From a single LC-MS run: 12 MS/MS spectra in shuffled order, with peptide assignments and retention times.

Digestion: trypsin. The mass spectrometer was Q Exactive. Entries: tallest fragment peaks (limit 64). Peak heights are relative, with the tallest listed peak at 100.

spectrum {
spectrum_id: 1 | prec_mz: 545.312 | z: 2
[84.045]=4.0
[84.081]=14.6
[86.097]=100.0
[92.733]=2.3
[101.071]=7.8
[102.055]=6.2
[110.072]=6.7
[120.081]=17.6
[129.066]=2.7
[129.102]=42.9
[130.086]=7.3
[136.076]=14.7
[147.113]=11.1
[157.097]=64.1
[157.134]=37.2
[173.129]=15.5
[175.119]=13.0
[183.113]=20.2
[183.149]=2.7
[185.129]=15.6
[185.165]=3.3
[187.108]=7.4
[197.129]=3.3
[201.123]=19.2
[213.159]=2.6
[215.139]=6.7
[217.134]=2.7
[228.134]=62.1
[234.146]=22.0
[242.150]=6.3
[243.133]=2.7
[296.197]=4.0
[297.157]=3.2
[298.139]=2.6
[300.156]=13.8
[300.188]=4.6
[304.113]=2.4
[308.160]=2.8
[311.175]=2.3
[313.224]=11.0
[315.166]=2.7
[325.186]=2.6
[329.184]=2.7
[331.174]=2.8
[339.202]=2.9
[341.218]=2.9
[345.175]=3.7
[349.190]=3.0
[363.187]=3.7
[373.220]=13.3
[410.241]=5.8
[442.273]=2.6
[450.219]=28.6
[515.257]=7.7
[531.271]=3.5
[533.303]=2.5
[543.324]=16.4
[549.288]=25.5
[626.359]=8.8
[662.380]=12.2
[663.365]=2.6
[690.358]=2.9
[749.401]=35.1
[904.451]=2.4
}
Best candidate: VGALSIVSESK (prob. 99%)
Peaks accounted for:
- immonium E-H2O, 84.05
- immonium K-NH3, 84.08
- immonium L/I, 86.10
- GA-CO internal, 101.07
- immonium E, 102.06
- GA internal, 129.07
- a2, 129.10
- y1-NH3, 130.09
- y1, 147.11
- b2, 157.10
- AL-CO internal, 157.13
- LS-CO internal, 173.13
- LS-H2O internal, 183.11
- AL internal, 185.13
- IV-CO internal, 185.17
- VS internal, 187.11
- LS internal, 201.12
- IV internal, 213.16
- b3, 228.13
- y2, 234.15
- GAL internal, 242.15
- SES internal, 304.11
- a4, 313.22
- GALS internal, 329.18
- b4, 341.22
- y3-H2O, 345.18
- y3, 363.19
- b5-H2O, 410.24
- y4, 450.22
- y5-H2O, 531.27
- y5, 549.29
- y6, 662.38
- y7, 749.40
tR = 25.6 min

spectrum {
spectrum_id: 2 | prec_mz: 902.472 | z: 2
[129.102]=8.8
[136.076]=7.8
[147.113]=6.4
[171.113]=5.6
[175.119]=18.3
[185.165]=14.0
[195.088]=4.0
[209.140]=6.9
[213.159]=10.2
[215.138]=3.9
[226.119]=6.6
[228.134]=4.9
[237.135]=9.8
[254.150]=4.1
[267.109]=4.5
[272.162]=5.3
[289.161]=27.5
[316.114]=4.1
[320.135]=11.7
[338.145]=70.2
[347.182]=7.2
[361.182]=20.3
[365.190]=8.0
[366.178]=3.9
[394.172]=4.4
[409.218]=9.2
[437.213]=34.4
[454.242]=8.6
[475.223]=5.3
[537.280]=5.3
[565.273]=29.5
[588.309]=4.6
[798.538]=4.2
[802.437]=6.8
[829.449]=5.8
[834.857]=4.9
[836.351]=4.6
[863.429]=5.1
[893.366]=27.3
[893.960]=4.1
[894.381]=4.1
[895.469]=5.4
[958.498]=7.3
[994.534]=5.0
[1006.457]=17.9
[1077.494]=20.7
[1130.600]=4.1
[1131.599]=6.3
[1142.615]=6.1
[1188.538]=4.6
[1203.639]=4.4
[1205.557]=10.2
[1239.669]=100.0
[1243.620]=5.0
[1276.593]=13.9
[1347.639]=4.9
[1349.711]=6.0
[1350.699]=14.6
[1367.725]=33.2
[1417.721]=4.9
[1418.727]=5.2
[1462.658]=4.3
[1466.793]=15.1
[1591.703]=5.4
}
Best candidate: AEHVQPAIEQILADNR (prob. 99%)
Peaks accounted for:
- y1, 175.12
- HV-CO internal, 209.14
- QP internal, 226.12
- VQ internal, 228.13
- HV internal, 237.14
- EH internal, 267.11
- y2, 289.16
- b3-H2O, 320.14
- b3, 338.15
- HVQ internal, 365.19
- EHV internal, 366.18
- a4, 409.22
- b4, 437.21
- y4, 475.22
- a5, 537.28
- b5, 565.27
- y5, 588.31
- y14 2+, 802.44
- y7, 829.45
- precursor-NH3 2+, 893.96
- y8, 958.50
- y10, 1142.62
- y11, 1239.67
- y12-H2O, 1349.71
- y12-NH3, 1350.70
- y12, 1367.73
- y13, 1466.79
Probable second peptide in the scan: IVEDAAQALGSSWDGER, 2+, precursor 902.43. Ions: b2 213.16, y3 361.18, y7 836.35, y9 1006.46, y10 1077.49, y11 1205.56, y12 1276.59, y14 1462.66, y15 1591.70
tR = 35.0 min

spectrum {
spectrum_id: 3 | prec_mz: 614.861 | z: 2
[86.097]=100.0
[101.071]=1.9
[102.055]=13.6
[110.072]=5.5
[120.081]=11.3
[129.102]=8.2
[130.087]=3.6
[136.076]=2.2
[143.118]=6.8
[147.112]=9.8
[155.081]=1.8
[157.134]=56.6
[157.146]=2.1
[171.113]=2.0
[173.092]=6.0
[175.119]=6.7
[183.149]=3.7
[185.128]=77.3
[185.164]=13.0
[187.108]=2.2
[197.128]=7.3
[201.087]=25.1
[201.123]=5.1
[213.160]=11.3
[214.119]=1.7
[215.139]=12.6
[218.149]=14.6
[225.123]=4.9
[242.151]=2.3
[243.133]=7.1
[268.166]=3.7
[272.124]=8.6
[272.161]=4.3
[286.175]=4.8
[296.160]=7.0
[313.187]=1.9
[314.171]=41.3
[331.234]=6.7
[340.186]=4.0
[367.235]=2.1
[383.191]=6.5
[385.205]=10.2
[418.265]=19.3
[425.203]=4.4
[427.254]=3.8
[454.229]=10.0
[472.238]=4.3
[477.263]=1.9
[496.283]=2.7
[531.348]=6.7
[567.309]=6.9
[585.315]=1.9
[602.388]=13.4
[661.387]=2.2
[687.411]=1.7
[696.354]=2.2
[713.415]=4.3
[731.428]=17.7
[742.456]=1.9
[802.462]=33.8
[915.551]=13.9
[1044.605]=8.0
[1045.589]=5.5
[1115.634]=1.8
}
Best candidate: LAELAEAISIAK (prob. 99%)
Peaks accounted for:
- immonium L/I, 86.10
- immonium E, 102.06
- y1-H2O, 129.10
- y1-NH3, 130.09
- y1, 147.11
- a2, 157.13
- AE-CO internal, 173.09
- b2, 185.13
- AE internal, 201.09
- y2-NH3, 201.12
- EL-CO internal, 215.14
- y2, 218.15
- EL-H2O internal, 225.12
- EL internal, 243.13
- AEA internal, 272.12
- AIS internal, 272.16
- a3, 286.18
- b3-H2O, 296.16
- b3, 314.17
- y3, 331.23
- AELA internal, 385.21
- y4, 418.27
- b4, 427.25
- y5, 531.35
- y6, 602.39
- y7-H2O, 713.42
- y7, 731.43
- y8, 802.46
- y9, 915.55
- y11, 1115.63
tR = 39.0 min

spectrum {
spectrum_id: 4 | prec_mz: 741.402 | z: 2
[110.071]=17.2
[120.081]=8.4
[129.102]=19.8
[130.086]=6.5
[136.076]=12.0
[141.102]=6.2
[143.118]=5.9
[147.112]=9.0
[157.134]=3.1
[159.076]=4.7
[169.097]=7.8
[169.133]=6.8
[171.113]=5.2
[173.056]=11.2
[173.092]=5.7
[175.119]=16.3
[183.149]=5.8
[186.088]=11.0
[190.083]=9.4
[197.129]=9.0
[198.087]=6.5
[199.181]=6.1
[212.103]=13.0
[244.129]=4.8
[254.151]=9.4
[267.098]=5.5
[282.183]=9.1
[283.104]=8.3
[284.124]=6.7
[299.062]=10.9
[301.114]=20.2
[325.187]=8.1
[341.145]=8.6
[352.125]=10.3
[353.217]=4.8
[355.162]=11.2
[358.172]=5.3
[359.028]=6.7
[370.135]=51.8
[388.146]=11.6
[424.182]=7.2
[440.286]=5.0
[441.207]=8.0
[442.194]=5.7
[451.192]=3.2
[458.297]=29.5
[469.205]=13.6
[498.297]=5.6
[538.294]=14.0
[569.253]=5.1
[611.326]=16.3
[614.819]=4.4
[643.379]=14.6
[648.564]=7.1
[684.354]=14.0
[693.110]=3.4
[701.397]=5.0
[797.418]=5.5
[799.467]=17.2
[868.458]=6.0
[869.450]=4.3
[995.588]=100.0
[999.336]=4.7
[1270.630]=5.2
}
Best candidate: DGQSVPVGVGQPTLK (prob. 99%)
Peaks accounted for:
- y1-H2O, 129.10
- y1-NH3, 130.09
- y1, 147.11
- VP-CO internal, 169.13
- b2, 173.06
- GQ internal, 186.09
- VP internal, 197.13
- PVG internal, 254.15
- b3-H2O, 283.10
- b3, 301.11
- VPVG internal, 353.22
- b4-H2O, 370.14
- b4, 388.15
- y4-H2O, 440.29
- y4, 458.30
- b5-H2O, 469.21
- y10 2+, 498.30
- y6, 643.38
- y8, 799.47
- y10, 995.59
tR = 25.3 min

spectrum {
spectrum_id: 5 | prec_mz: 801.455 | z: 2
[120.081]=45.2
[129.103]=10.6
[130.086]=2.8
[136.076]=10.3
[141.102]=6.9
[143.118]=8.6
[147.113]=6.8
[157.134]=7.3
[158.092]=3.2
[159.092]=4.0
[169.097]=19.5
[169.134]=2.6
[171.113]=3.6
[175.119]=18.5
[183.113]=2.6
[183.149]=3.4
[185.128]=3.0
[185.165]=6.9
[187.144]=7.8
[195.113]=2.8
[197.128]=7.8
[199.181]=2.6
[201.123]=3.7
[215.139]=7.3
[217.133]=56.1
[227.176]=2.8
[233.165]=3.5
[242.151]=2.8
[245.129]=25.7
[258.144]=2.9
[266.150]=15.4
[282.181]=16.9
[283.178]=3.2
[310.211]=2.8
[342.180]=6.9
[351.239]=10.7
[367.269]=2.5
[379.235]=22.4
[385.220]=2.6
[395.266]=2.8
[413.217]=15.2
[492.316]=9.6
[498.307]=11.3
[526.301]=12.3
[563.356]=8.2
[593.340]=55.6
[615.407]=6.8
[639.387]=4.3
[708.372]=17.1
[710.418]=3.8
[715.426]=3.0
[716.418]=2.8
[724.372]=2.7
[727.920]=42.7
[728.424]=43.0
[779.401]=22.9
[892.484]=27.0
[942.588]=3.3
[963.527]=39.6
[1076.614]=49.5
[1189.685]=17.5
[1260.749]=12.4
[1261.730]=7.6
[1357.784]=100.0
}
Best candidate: FPPAILALADGTIFR (prob. 99%)
Peaks accounted for:
- immonium F, 120.08
- PA-CO internal, 141.10
- AI-CO internal, 157.13
- y1-NH3, 158.09
- PA internal, 169.10
- y1, 175.12
- AI internal, 185.13
- TI-CO internal, 187.14
- PP internal, 195.11
- TI-H2O internal, 197.13
- IL-CO internal, 199.18
- TI internal, 215.14
- a2, 217.13
- IL internal, 227.18
- b2, 245.13
- PPA internal, 266.15
- PAI internal, 282.18
- b3, 342.18
- PPAI internal, 379.24
- PAIL internal, 395.27
- b4, 413.22
- PPAIL internal, 492.32
- a5, 498.31
- b5, 526.30
- PPAILA internal, 563.36
- y5, 593.34
- b6, 639.39
- y6, 708.37
- b7, 710.42
- y14 2+, 727.92
- y14 2+ 13C, 728.42
- y7, 779.40
- y8, 892.48
- y9, 963.53
- y10, 1076.61
- y11, 1189.69
- y12, 1260.75
- y13, 1357.78
tR = 59.8 min

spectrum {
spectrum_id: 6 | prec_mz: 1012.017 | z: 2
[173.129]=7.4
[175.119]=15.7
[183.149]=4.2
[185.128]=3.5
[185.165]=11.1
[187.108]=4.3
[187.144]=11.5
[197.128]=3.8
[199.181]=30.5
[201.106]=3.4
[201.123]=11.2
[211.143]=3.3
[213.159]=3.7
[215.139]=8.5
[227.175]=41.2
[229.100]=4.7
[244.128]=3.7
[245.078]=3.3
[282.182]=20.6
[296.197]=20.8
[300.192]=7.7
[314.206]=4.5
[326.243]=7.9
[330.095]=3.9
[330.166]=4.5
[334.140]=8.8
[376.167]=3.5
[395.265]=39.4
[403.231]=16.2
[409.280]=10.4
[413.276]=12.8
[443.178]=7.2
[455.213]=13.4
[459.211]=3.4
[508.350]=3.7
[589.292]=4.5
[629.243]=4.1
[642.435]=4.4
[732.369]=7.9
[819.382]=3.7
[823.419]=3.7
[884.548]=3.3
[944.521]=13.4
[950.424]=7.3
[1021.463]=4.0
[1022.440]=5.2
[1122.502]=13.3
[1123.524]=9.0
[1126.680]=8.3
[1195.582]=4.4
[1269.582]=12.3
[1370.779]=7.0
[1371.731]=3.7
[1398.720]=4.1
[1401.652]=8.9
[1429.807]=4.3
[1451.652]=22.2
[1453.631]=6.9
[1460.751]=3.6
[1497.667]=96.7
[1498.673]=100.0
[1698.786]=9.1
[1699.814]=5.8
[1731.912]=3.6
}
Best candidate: LIVSLPMFTAMTEADVER (prob. 99%)
Peaks accounted for:
- SL-CO internal, 173.13
- y1, 175.12
- LP-CO internal, 183.15
- IV-CO internal, 185.17
- VS internal, 187.11
- a2, 199.18
- PM-CO internal, 201.11
- SL internal, 201.12
- LP internal, 211.14
- IV internal, 213.16
- b2, 227.18
- PM internal, 229.10
- IVS-H2O internal, 282.18
- IVS internal, 300.19
- b3, 326.24
- PMF internal, 376.17
- b4-H2O, 395.27
- y3, 403.23
- b4, 413.28
- b5-H2O, 508.35
- y5, 589.29
- y7, 819.38
- y8, 950.42
- y9, 1021.46
- y10, 1122.50
- y11, 1269.58
- y13, 1497.67
- y13 13C, 1498.67
tR = 58.5 min

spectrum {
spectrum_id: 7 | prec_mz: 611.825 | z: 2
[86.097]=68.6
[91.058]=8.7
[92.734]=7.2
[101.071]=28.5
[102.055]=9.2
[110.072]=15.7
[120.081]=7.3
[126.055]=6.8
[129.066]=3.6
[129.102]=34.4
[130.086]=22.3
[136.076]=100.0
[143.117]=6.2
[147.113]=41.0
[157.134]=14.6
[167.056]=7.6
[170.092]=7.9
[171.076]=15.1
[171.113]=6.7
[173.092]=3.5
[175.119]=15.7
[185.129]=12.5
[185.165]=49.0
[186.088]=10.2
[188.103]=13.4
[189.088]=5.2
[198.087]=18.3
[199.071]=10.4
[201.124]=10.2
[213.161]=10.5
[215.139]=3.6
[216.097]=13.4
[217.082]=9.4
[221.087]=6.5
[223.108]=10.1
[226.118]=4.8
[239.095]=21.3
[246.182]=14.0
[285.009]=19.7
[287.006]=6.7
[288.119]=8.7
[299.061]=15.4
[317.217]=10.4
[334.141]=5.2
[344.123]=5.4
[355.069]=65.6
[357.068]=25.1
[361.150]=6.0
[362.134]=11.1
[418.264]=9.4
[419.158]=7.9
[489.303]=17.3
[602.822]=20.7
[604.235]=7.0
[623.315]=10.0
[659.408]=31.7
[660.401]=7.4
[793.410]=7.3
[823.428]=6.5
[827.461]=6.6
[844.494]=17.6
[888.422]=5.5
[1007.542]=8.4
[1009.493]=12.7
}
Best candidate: QSYGQGIATAVK (prob. 99%)
Peaks accounted for:
- immonium L/I, 86.10
- a1, 101.07
- y1-H2O, 129.10
- y1-NH3, 130.09
- immonium Y, 136.08
- GI-CO internal, 143.12
- y1, 147.11
- IA-CO internal, 157.13
- GI internal, 171.11
- AT internal, 173.09
- IA internal, 185.13
- GQ internal, 186.09
- a2, 188.10
- b2-H2O, 198.09
- b2-NH3, 199.07
- b2, 216.10
- y2, 246.18
- y3, 317.22
- b3-H2O, 361.15
- b3-NH3, 362.13
- y4, 418.26
- b4-NH3, 419.16
- y5, 489.30
- precursor-H2O 2+, 602.82
- b6-NH3, 604.24
- y7, 659.41
- y9-NH3, 827.46
- y9, 844.49
- b9-H2O, 888.42
- y10, 1007.54
tR = 21.4 min

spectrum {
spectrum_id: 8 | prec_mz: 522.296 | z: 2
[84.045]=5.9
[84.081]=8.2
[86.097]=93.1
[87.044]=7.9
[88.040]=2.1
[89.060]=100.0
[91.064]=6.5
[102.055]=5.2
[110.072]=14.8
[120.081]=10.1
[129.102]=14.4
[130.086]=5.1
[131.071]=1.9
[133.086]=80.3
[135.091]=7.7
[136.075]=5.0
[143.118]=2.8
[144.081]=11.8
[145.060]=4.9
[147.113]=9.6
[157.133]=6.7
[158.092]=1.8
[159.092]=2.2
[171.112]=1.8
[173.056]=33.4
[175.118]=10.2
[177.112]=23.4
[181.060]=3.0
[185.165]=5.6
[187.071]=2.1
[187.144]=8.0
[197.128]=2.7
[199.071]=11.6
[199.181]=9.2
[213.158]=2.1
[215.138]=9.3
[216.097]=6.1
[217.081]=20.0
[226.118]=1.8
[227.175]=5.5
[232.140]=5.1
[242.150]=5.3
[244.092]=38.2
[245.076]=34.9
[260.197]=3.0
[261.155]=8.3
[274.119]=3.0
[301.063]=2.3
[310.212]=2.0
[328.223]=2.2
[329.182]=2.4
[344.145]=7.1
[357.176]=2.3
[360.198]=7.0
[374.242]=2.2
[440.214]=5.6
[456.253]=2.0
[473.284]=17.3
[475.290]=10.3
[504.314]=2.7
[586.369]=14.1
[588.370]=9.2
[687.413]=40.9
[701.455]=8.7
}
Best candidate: DGAITILQGR (prob. 99%)
Peaks accounted for:
- immonium Q-NH3, 84.05
- immonium L/I, 86.10
- a1, 88.04
- a2, 145.06
- y1-NH3, 158.09
- b2, 173.06
- y1, 175.12
- a3, 216.10
- y2, 232.14
- GAI internal, 242.15
- b3, 244.09
- ITI-H2O internal, 310.21
- ITI internal, 328.22
- a4, 329.18
- b4, 357.18
- y3, 360.20
- b5-H2O, 440.21
- y4-NH3, 456.25
- y4, 473.28
- y5, 586.37
- y6, 687.41
tR = 29.8 min

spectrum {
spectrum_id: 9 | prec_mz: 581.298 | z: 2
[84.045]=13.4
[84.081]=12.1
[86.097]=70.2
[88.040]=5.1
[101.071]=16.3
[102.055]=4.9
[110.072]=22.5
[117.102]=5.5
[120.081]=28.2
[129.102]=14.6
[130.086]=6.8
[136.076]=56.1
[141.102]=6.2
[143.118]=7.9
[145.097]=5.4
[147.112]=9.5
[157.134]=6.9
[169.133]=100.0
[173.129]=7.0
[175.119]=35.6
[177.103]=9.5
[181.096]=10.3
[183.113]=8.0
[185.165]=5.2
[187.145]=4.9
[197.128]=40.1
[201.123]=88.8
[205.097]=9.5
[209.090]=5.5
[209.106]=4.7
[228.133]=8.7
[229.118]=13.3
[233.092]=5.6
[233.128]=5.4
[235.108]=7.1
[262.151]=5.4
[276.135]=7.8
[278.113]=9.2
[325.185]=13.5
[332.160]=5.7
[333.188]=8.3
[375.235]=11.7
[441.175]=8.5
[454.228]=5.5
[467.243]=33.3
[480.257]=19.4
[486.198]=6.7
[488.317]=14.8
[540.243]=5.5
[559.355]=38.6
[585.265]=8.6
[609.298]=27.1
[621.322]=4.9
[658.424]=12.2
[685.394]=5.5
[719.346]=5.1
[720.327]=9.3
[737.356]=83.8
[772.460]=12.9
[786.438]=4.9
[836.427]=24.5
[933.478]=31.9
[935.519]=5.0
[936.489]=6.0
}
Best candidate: DLPVQEFASR (prob. 99%)
Peaks accounted for:
- immonium E-H2O, 84.05
- immonium L/I, 86.10
- a1, 88.04
- immonium Q, 101.07
- immonium E, 102.06
- immonium F, 120.08
- PV-CO internal, 169.13
- y1, 175.12
- PV internal, 197.13
- a2, 201.12
- VQ internal, 228.13
- b2, 229.12
- y2, 262.15
- PVQ internal, 325.19
- y3, 333.19
- PVQE internal, 454.23
- y8 2+, 467.24
- y4, 480.26
- y5, 609.30
- y6-H2O, 719.35
- y6-NH3, 720.33
- y6, 737.36
- y7, 836.43
- y8, 933.48
tR = 31.8 min

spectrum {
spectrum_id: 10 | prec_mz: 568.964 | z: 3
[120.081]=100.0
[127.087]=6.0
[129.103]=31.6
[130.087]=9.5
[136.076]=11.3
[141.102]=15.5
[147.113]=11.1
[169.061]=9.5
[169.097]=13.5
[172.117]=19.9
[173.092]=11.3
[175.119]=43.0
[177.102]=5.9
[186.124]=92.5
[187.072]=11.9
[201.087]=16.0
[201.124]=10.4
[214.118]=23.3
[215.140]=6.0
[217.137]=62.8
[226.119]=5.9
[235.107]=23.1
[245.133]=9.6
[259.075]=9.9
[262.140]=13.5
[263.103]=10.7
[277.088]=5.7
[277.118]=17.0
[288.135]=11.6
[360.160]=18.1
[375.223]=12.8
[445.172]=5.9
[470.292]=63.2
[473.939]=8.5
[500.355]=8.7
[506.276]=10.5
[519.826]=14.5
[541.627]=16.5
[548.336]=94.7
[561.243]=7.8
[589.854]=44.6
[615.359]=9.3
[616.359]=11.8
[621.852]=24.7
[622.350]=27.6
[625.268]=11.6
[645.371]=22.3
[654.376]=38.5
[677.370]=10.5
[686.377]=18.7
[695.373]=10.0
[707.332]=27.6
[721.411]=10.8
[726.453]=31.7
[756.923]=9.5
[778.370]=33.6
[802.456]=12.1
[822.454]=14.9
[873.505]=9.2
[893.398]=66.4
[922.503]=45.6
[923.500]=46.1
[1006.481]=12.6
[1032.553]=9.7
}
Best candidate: EGFEM[+15.9949]GVGRPEVIIR (prob. 99%)
Peaks accounted for:
- immonium F, 120.08
- b2-H2O, 169.06
- y1, 175.12
- b2, 187.07
- GVG internal, 214.12
- b4-H2O, 445.17
- y8 2+, 470.29
- y4, 500.36
- y9 2+, 519.83
- y10 2+, 548.34
- y11-CH4SO 2+, 589.85
- y11 2+, 621.85
- y11 2+ 13C, 622.35
- y12-CH4SO 2+, 654.38
- y12-H2O 2+, 677.37
- y12 2+, 686.38
- y6, 726.45
tR = 27.8 min

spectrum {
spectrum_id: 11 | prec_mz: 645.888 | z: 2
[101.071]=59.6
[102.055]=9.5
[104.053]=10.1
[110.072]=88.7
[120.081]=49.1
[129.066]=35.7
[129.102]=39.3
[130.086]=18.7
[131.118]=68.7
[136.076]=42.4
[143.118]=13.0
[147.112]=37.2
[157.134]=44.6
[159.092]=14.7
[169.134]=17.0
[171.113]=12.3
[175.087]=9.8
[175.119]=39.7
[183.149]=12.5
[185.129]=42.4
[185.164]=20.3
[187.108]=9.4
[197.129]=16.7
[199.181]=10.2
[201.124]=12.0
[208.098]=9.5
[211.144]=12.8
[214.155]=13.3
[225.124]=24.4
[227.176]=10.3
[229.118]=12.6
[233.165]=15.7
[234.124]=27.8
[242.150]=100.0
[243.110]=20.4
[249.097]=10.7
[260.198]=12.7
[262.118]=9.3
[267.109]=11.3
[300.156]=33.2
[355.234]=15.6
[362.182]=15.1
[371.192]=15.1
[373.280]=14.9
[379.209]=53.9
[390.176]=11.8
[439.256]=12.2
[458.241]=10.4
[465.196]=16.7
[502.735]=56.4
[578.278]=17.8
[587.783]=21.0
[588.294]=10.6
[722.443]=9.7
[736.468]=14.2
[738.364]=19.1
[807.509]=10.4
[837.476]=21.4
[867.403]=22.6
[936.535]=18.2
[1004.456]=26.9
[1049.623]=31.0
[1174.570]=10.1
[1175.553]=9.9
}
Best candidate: LQLVDSYVLLK (prob. 99%)
Peaks accounted for:
- immonium Q, 101.07
- y1-H2O, 129.10
- y1-NH3, 130.09
- immonium Y, 136.08
- y1, 147.11
- a2, 214.16
- b2-NH3, 225.12
- b2, 242.15
- y2, 260.20
- b3, 355.23
- y3, 373.28
- VDSY internal, 465.20
- y6, 722.44
- y7, 837.48
- y8, 936.54
- y9, 1049.62
tR = 45.1 min

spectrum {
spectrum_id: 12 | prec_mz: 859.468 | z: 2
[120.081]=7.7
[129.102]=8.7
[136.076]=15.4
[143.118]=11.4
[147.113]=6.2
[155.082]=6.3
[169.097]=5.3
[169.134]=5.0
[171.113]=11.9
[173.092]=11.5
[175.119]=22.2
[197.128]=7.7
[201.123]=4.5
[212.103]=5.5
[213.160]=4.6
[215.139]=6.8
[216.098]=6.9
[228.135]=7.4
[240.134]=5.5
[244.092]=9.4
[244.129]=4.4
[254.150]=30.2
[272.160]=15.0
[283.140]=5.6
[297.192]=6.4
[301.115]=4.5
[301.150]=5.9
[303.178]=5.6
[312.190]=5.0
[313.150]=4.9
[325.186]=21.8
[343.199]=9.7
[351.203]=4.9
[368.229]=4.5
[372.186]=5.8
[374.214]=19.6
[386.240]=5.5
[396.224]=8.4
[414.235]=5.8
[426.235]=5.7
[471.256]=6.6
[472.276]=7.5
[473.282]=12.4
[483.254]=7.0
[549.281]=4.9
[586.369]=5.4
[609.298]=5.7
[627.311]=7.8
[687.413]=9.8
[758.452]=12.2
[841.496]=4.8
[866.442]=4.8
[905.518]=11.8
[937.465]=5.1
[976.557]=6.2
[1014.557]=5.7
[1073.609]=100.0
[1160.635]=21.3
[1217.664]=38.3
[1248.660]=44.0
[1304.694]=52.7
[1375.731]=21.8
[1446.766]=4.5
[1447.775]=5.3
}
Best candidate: GLTAASGSPAFATLVAQR (prob. 99%)
Peaks accounted for:
- immonium F, 120.08
- a2, 143.12
- TA-H2O internal, 155.08
- PA internal, 169.10
- b2, 171.11
- TA internal, 173.09
- y1, 175.12
- LT-H2O internal, 197.13
- LV internal, 213.16
- LT internal, 215.14
- ASG internal, 216.10
- TAA internal, 244.13
- b3-H2O, 254.15
- b3, 272.16
- y2, 303.18
- GSPA internal, 313.15
- b4-H2O, 325.19
- b4, 343.20
- y3, 374.21
- a5, 386.24
- b5-H2O, 396.22
- b5, 414.24
- y4, 473.28
- b6-H2O, 483.25
- y5, 586.37
- b8-H2O, 627.31
- y6, 687.41
- y7, 758.45
- y8, 905.52
- y9, 976.56
- y10, 1073.61
- y11, 1160.64
- y12, 1217.66
- y13, 1304.69
- y14, 1375.73
- y15, 1446.77
- y15 13C, 1447.78
tR = 38.6 min